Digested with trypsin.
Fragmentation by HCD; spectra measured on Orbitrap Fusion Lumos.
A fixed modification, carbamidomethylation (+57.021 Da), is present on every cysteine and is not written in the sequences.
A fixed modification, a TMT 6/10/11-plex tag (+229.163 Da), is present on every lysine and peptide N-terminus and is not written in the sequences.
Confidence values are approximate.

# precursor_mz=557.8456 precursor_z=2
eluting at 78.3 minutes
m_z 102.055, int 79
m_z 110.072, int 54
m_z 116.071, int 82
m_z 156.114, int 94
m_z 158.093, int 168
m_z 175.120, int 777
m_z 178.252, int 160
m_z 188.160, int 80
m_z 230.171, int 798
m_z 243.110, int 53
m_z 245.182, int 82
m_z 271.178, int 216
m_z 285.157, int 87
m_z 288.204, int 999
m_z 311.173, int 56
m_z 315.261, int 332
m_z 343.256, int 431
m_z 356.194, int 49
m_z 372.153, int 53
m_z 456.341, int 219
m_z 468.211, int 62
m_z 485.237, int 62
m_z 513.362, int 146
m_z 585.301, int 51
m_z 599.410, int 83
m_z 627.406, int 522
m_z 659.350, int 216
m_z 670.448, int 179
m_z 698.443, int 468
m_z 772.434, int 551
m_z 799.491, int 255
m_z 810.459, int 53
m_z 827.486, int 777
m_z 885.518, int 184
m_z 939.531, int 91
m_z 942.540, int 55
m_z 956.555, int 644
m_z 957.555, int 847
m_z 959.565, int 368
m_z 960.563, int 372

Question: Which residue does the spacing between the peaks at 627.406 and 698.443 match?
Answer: The gap equals 71.037 and corresponds to alanine (A), which has a residue mass of 71.037.

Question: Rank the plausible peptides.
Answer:
1) ILGNAEIR, probability 99%

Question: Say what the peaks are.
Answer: y2 at 288.204, cleaved tag at 230.171, y1 at 175.120, b6 at 827.486, y7 at 772.434, b4 at 627.406, b5 at 698.443, b1 at 343.256, a1 at 315.261, a6 at 799.491, b2 at 456.341, y2-NH3 at 271.178, y6 at 659.350, a5 at 670.448, y1-NH3 at 158.093, b3 at 513.362, LGN internal at 285.157, a4 at 599.410, Imm-E at 102.055, GNA internal at 243.110, b6-NH3 at 810.459, GNAE internal at 372.153, y5-NH3 at 585.301, LGNA internal at 356.194

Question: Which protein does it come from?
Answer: DNA gyrase subunit B (gyrB, B8FXX0), residues 472 to 479.

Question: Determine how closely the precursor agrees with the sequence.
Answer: The error is +5.2 ppm, given a calculated m/z of 557.8427.

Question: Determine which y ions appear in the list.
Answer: y1, y2, y6 and y7.